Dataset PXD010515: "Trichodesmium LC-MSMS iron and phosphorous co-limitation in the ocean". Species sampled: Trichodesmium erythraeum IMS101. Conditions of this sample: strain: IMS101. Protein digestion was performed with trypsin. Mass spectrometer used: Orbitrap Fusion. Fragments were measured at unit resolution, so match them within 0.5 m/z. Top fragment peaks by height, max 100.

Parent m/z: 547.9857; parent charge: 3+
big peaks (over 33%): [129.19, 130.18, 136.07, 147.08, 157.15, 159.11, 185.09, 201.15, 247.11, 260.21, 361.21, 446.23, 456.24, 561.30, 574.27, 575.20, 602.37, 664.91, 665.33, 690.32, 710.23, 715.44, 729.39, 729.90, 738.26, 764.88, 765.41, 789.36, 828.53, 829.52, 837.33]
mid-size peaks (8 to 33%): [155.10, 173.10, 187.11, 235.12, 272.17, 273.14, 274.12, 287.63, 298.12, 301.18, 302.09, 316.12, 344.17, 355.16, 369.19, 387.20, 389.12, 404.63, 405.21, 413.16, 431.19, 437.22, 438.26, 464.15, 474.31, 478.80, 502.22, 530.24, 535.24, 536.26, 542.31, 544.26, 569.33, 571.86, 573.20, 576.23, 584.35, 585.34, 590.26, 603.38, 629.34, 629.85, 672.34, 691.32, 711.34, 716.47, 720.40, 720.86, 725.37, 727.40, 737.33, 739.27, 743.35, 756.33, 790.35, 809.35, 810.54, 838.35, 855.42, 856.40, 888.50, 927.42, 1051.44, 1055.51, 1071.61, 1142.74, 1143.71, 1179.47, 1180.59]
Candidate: LAEADADKLLQLTIK 99%
Mods: none | Molecular formula: C73H128N18O24 | Theoretical neutral mass: 1640.9349 Da | Precursor error: +0.2 ppm | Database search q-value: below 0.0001 | Protein match: Protein nucleotidyltransferase YdiU (ydiU, Q115Q9) | Order not fixed by the main ion series: none
Matched peaks:
| m/z | ion |
|---|---|
| 147.08 | y1 |
| 157.15 | a2 |
| 185.09 | b2 |
| 260.21 | y2 |
| 361.21 | y3 |
| 464.15 | b9++ |
| 474.31 | y4 |
| 478.80 | y8++ |
| 571.86 | y10++ |
| 584.35 | y5-H2O |
| 602.37 | y5 |
| 603.38 | y5 isotope |
| 629.85 | y11++ |
| 664.91 | y12++ |
| 715.44 | y6 |
| 716.47 | y6 isotope |
| 729.90 | y13++ |
| 764.88 | y14++ |
| 828.53 | y7 |
| 829.52 | y7 isotope |
| 927.42 | b9 |
| 1071.61 | y9 |
| 1142.74 | y10 |
| 1143.71 | y10 isotope |